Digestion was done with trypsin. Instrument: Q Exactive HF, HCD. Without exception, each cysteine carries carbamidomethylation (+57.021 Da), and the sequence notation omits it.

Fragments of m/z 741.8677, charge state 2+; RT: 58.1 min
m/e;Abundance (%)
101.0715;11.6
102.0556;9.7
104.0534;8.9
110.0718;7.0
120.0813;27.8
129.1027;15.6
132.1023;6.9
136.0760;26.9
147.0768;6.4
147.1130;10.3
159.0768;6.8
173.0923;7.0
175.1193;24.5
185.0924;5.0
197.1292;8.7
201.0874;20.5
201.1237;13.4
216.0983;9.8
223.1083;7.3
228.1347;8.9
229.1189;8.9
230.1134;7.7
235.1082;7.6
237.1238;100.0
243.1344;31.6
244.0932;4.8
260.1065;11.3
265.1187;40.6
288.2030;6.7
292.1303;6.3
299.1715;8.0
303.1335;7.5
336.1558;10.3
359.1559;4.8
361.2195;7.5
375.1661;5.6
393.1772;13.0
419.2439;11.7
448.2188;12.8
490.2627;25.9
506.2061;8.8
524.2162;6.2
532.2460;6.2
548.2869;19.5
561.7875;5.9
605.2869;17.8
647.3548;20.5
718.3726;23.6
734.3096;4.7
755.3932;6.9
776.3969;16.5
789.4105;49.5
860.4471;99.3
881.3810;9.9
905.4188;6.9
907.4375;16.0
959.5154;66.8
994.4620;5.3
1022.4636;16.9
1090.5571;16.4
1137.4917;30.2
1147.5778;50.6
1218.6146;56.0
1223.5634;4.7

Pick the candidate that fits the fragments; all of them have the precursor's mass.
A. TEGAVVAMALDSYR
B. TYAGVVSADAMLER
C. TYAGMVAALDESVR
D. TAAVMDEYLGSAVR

C, that is, TYAGMVAALDESVR. Matched fragment ions of the b and y series: 2 for A, 8 for B, 15 for C and 4 for D.

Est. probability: 99%
Annotated peaks: 175.1193 -> y1, 361.2195 -> y3, 490.2627 -> y4, 605.2869 -> y5, 718.3726 -> y6, 789.4105 -> y7, 860.4471 -> y8, 959.5154 -> y9, 1090.5571 -> y10, 1147.5778 -> y11, 1218.6146 -> y12, 265.1187 -> b2, 336.1558 -> b3, 393.1772 -> b4, 524.2162 -> b5, 375.1661 -> b4-H2O, 506.2061 -> b5-H2O, 237.1238 -> a2, 201.1237 -> int. LD-CO, 229.1189 -> int. LD, 235.1082 -> int. YA, 260.1065 -> int. AGM, 292.1303 -> int. YAG, 102.0556 -> immonium E, 104.0534 -> immonium M, 136.0760 -> immonium Y